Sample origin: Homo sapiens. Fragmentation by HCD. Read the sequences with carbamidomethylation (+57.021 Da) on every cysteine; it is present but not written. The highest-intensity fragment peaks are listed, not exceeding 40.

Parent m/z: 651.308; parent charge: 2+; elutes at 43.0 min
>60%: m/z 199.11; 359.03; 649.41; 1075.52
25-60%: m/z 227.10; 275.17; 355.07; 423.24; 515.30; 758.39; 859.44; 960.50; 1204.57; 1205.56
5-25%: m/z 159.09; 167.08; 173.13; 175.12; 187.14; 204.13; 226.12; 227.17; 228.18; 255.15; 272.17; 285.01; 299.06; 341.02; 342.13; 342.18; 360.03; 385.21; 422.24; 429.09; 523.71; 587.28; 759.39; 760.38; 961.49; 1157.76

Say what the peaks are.
175.12 y1 +R, 272.17 y2 +P, 515.30 y5 +GVS, 758.39 y7 +GW, 859.44 y8 +T, 960.50 y9 +T, 1075.52 y10 +D, 1204.57 y11 +E, 227.10 b2 +PE, 342.13 b3 +D, 255.15 y2-NH3, 342.18 y3-NH3, 199.11 a2, 159.09 Imm-W

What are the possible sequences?
PEDTTGWGVSPR
Match probability: 99%
Other candidates: none found

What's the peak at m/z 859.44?
The signal at m/z 859.44 is annotated y8: the last 8 residues (TGWGVSPR), charge 1+.